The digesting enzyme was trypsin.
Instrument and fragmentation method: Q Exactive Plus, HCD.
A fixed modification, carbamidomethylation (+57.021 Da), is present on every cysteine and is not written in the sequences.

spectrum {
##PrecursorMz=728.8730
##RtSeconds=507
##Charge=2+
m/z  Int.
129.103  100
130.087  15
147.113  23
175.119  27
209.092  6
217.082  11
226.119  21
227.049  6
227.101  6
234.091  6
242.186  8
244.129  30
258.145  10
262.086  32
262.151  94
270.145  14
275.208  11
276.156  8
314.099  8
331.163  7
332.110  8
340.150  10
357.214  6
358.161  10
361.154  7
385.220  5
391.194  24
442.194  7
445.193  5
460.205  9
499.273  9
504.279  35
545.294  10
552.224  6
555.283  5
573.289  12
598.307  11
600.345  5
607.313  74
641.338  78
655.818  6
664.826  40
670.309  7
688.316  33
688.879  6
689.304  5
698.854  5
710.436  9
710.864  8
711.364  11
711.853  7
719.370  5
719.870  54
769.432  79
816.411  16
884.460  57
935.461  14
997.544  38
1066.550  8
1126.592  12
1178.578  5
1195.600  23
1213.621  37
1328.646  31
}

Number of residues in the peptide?
It has 12 residues.

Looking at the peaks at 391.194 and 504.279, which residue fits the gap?
The residue mass of leucine or isoleucine (L/I) is 113.084, which matches the gap of 113.085.

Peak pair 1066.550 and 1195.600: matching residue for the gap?
The separation is 129.050, consistent with glutamate (E) at residue mass 129.043.

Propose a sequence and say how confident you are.
#1 KDSELDKHLESR [99%]

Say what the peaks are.
175.119 (y1); 217.082 (internal-SE); 226.119 (b2-H2O); 227.101 (b2-NH3); 244.129 (b2); 262.151 (y2); 314.099 (internal-DSE-H2O); 331.163 (b3); 332.110 (internal-DSE); 340.150 (internal-ELD-H2O); 357.214 (internal-LDK); 358.161 (internal-ELD); 385.220 (y6^2); 391.194 (y3); 442.194 (b4-H2O); 445.193 (internal-DSEL); 460.205 (b4); 499.273 (y8^2); 504.279 (y4); 545.294 (a5); 555.283 (b5-H2O); 573.289 (b5); 598.307 (b10^2); 607.313 (y10^2); 641.338 (y5); 655.818 (y11-H2O^2); 664.826 (y11^2); 670.309 (b6-H2O); 688.316 (b6); 719.870 (p-H2O^2); 769.432 (y6); 816.411 (b7); 884.460 (y7); 935.461 (b8-H2O); 997.544 (y8); 1066.550 (b9); 1126.592 (y9); 1178.578 (b10-NH3); 1195.600 (b10); 1213.621 (y10); 1328.646 (y11)

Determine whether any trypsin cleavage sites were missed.
2 missed: after K1 and K7.